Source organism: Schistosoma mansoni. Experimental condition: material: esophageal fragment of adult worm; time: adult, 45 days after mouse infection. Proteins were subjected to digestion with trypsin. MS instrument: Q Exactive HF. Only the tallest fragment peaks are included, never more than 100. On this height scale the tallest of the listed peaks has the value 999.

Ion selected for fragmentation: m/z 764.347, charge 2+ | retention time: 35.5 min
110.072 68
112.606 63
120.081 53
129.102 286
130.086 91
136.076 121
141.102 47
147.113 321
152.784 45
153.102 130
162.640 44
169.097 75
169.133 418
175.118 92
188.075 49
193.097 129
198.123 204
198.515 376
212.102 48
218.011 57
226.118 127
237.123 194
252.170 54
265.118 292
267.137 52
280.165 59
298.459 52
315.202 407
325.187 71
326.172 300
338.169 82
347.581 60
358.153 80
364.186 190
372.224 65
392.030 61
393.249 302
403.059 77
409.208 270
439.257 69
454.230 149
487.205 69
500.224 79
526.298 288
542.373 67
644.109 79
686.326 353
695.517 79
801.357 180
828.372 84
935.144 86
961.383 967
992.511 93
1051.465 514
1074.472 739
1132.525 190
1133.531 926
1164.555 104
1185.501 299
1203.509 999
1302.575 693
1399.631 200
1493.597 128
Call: (+57.02)-APVEIC(+57.02)DC(+57.02)PNPAK, 75%; another sequence or form, 25%
Observed mass: 1526.679 Da
Annotation:
129.102  y1-H2O
130.086  y1-NH3
141.102  internal-PA-CO
147.113  y1
169.097  internal-PA
198.123  a2
212.102  internal-PN
226.118  b2
315.202  y3
325.187  b3
326.172  internal-PVE
439.257  internal-PVEI
454.230  b4
526.298  y5
686.326  y6
801.357  y7
961.383  y8
1074.472  y9
1185.501  y10-H2O
1203.509  y10
1302.575  y11
1399.631  y12